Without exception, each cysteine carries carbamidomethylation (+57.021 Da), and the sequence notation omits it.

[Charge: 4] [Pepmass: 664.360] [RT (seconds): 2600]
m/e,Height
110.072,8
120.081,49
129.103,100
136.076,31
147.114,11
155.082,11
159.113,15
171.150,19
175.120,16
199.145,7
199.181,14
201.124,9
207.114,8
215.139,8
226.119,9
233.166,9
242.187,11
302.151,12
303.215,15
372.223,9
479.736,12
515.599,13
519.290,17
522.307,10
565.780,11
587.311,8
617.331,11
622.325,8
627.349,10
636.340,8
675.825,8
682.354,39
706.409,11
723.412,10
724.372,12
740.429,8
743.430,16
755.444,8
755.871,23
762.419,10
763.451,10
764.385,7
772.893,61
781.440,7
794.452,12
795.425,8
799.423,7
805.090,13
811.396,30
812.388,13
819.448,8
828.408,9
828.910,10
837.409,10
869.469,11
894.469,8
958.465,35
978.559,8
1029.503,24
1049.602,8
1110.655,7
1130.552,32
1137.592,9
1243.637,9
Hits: {"IKEAANKLIEPGFLTAFEYSEKR": "98%"}
Molecular formula: C122H192N30O36 | Monoisotopic mass: 2653.4116 Da | Backbone bonds with an ion: 15 of 22 | Organism: Homo sapiens
Ion assignments: imm(F) 120.081, imm(Y) 136.076, int PG 155.082, y1 175.120, int LT 215.139, b2 242.187, int PGF 302.151, y2 303.215, y7 2+ 479.736, y13 3+ 515.599, y4 519.290, y9 2+ 565.780, y10 2+ 622.325, b6 627.349, y5 682.354, b13 2+ 706.409, y12 2+ 724.372, b7 755.444, y13-NH3 2+ 764.385, y13 2+ 772.893, y21 3+ 805.090, y6 811.396, y14-H2O 2+ 828.408, y14-NH3 2+ 828.910, y14 2+ 837.409, y7 958.465, y8 1029.503, b10 1110.655, y9 1130.552, y10 1243.637

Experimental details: The sample under study is from Homo sapiens. The proteins were cleaved with trypsin. Ions fragmented via HCD.